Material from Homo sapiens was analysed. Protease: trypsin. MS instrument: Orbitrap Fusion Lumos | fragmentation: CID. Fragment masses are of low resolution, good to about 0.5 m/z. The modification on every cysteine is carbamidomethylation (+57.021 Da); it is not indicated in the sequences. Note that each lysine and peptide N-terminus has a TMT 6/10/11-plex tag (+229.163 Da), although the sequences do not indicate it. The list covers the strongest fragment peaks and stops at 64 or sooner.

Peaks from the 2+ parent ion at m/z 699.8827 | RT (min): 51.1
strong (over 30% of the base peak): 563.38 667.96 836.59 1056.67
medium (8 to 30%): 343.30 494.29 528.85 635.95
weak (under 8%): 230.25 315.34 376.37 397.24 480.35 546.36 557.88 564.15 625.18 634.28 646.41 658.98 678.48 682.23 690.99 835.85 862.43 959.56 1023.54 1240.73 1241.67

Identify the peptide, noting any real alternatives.
LPPPSDPQYR
Chance of being right: 0.99

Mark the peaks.
y4: 563.38
y8: 959.56
y8^2+: 480.35
y9: 1056.67
y9^2+: 528.85
b1: 343.30
b6: 836.59
a1: 315.34
p-H2O^2+: 690.99

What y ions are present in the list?
y4, y8 and y9.